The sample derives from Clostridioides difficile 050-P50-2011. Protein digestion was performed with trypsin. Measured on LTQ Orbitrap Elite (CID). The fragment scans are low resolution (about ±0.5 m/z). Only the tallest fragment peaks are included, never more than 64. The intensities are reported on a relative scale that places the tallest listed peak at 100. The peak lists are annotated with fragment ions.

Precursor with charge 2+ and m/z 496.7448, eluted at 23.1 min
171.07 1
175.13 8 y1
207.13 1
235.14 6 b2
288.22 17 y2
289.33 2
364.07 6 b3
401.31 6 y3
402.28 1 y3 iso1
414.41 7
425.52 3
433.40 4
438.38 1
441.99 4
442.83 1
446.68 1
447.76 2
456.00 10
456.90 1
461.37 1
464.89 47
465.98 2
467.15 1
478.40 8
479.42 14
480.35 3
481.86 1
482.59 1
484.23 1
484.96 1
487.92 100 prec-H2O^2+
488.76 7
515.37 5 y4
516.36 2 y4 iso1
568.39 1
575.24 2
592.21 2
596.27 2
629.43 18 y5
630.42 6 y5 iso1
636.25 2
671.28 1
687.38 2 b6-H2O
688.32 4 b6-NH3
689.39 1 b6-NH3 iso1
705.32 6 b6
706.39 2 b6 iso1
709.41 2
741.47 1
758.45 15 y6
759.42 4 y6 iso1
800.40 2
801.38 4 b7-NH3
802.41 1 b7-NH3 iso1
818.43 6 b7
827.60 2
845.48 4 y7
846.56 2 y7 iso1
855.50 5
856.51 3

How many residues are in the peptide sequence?
8 amino acid residues.

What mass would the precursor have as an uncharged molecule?
That works out to 991.475 Da: (m/z − 1.00728) × 2.

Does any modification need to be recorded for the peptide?
Yes. Reportable: oxidation on M1.

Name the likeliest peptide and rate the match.
M[Oxidation]SENNIIR
Confidence: 0.99

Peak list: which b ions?
b2, b3, b6 and b7.

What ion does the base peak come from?
The ion observed at m/z 487.92 is prec-H2O^2+. It represents the whole peptide after loss of water.

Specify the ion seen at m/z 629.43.
The peak at m/z 629.43 comes from y5, that is, the last 5 residues (NNIIR), charge 1+.

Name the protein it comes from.
Sporulation protein (SAMEA1402366_02690, A0AB74R5R1), residues 1 to 8 (not unique: other genes encoding it, 5).